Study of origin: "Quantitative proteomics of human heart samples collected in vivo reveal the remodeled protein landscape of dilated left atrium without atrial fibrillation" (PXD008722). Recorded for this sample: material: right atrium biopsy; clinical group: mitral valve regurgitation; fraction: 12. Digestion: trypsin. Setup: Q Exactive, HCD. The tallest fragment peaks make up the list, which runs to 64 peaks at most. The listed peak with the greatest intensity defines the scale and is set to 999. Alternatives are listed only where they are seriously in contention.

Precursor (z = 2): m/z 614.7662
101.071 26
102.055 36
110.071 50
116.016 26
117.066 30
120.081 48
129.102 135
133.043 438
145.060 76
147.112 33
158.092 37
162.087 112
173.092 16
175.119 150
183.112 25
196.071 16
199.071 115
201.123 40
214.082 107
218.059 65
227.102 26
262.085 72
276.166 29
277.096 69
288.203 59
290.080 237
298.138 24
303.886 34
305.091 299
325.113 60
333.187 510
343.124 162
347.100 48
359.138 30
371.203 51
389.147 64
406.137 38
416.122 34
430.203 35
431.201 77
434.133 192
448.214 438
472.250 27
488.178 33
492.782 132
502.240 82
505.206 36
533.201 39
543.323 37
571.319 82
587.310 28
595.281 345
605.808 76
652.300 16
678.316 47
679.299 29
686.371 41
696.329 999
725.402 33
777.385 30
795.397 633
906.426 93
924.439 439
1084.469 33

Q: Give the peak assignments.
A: 175.119 y1 +R, 276.166 y2 +T, 333.187 y3 +G, 448.214 y4 +N(deam), 595.281 y5 +F, 696.329 y6 +T, 795.397 y7 +V, 924.439 y8 +E, 1084.469 y9 +C(cam), 145.060 b2 +SG, 305.091 b3 +C(cam), 434.133 b4 +E, 533.201 b5 +V, 158.092 y1-NH3, 430.203 y4-H2O, 678.316 y6-H2O, 679.299 y6-NH3, 777.385 y7-H2O, 906.426 y8-H2O, 416.122 b4-H2O, 117.066 a2, 277.096 a3, 406.137 a4, 505.206 a5, 183.112 internal VT-H2O, 201.123 internal VT, 218.059 internal GC(cam), 262.085 internal C(cam)E-CO, 290.080 internal C(cam)E, 347.100 internal GC(cam)E, 389.147 internal C(cam)EV, 102.055 immonium E, 120.081 immonium F, 133.043 immonium C(cam)

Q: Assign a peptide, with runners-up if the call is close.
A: SGC(cam)EVTFN(deam)GTR
Probability correct: 99%

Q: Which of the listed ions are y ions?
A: y1, y2, y3, y4, y5, y6, y7, y8 and y9.